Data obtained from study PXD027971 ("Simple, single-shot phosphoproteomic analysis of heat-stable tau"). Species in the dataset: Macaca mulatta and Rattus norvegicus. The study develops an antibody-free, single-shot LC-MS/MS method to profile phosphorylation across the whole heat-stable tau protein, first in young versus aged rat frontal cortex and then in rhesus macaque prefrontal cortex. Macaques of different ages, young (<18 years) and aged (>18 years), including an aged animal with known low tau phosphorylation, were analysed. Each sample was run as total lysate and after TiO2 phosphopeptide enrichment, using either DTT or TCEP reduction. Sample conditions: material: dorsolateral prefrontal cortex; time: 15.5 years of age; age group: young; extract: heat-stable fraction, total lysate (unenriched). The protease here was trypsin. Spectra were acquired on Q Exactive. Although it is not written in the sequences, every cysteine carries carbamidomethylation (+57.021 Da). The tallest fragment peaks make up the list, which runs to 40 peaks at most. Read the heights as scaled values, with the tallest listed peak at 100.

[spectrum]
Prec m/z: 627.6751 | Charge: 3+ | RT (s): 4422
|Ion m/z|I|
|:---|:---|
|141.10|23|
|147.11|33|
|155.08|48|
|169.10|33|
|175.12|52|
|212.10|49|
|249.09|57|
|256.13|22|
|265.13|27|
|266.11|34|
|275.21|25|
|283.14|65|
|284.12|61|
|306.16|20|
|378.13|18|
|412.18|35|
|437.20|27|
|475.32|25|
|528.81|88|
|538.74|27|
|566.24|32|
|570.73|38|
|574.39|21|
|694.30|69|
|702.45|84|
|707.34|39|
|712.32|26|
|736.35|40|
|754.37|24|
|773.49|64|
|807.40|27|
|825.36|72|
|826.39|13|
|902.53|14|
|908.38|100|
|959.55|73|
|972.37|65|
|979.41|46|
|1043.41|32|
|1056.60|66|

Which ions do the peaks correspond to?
{"y1": 147.11, "y2": 275.21, "y4": 475.32, "y5": 574.39, "y7": 702.45, "y8": 773.49, "y9": 902.53, "y10": 959.55, "y11": 1056.60, "y11^2+": 528.81, "b8": 754.37, "b9-18": 807.40, "internal PGE-18": 266.11, "internal PGQ": 283.14, "internal PGE": 284.12, "internal PGQE": 412.18}

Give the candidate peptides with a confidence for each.
LPGQEGATAPGEAGAVSLKK, 99%

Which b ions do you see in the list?
b8.

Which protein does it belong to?
G protein regulated inducer of neurite outgrowth 1 (GPRIN1, F6Z5B6, Macaca mulatta), residues 590 to 609.